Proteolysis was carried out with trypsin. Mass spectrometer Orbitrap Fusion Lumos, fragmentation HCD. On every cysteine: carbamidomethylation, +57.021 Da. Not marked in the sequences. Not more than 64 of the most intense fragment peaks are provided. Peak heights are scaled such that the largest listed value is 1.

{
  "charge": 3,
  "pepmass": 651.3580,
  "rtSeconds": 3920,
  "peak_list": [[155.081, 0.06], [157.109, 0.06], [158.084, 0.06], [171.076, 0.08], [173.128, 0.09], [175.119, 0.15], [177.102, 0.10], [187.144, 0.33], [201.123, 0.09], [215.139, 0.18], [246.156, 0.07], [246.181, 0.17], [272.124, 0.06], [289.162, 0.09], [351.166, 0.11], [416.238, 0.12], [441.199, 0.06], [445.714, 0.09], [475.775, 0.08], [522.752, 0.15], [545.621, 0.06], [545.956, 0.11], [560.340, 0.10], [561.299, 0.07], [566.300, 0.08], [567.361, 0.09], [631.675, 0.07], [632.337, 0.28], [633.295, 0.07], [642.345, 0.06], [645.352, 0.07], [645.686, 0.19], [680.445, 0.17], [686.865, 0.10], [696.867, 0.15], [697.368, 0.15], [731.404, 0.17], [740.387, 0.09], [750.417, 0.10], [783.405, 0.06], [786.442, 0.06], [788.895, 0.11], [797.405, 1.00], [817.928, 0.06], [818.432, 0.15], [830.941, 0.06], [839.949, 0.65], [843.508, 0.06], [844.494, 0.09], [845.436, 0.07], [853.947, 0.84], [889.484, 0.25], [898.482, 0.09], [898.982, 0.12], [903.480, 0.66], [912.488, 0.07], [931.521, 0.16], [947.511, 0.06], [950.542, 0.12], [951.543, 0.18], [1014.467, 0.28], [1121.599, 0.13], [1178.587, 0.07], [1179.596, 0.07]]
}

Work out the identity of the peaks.
y(2) at 246.181, y(5) at 560.340, y(7)++ at 416.238, y(15)++ at 898.482, b(5) at 567.361, b(6) at 680.445, b(7) at 843.508, b(9) at 1121.599, b(9)++ at 561.299, b(11)++ at 696.867, b(12)++ at 740.387, b(13)++ at 797.405, b(14)++ at 853.947, b(15)++ at 903.480, y(15)-H2O++ at 889.484, b(3)-H2O++ at 175.119, b(13)-NH3++ at 788.895, b(14)-NH3++ at 845.436, precursor-H2O+++ at 645.352, precursor-NH3+++ at 645.686, int(LS-CO) at 173.128, int(LS) at 201.123, b(11)++ isotope at 697.368, y(15)++ isotope at 898.982

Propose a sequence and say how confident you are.
* RPLSLLYYDRDSNIVK, 0.99

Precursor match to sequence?
Calculated m/z 651.3582 implies an error of -0.3 ppm.

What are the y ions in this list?
y2, y5, y7 and y15.

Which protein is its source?
Inhibin beta C chain (INHBC, P55103), residues 323 to 338.